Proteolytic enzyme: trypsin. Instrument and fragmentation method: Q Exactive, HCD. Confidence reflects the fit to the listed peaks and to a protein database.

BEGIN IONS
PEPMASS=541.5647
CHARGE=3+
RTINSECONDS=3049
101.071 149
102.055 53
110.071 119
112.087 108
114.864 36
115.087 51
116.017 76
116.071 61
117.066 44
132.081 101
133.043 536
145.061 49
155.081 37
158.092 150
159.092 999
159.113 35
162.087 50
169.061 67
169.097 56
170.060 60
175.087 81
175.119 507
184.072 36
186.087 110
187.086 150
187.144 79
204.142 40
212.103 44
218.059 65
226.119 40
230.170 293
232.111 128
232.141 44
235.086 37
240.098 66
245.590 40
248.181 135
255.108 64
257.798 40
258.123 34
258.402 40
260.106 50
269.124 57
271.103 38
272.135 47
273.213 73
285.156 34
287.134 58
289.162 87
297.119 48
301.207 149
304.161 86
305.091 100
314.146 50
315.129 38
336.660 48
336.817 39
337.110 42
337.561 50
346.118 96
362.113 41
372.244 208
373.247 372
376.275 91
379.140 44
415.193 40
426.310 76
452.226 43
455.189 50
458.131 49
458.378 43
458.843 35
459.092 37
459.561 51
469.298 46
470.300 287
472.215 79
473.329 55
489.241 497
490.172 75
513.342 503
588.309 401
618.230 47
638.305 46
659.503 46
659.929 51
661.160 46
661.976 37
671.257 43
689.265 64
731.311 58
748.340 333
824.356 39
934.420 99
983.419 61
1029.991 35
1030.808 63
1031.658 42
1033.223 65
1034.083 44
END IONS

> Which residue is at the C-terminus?
Arginine (R)

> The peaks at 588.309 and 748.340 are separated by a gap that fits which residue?
The distance between the peaks is 160.031, which fits the residue mass of cysteine (C) with carbamidomethylation, 160.031.

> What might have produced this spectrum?
SGC(cam)GQQAWC(cam)VGQER
Assignment confidence: 0.99

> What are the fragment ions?
159.092 [Imm-W] | 133.043 [Imm-C(cam)] | 175.119 [y1] | 489.241 [y4] | 588.309 [y5] | 748.340 [y6] | 158.092 [y1-NH3] | 101.071 [Imm-Q] | 112.087 [Imm-R-NH3] | 305.091 [b3] | 934.420 [y7] | 346.118 [internal C(cam)GQ] | 304.161 [y2] | 472.215 [y4-NH3] | 490.172 [b5] | 689.265 [b7] | 287.134 [y2-NH3] | 731.311 [y6-NH3] | 102.055 [Imm-E] | 314.146 [internal GQQ] | 145.061 [b2] | 297.119 [internal GQE-H2O] | 618.230 [b6] | 117.066 [a2] | 671.257 [b7-H2O] | 362.113 [b4] | 415.193 [y3-NH3] | 315.129 [internal GQE] | 285.156 [internal VGQ]

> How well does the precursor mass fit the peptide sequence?
Calc. m/z 541.5648, error -0.2 ppm.

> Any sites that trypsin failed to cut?
There are none.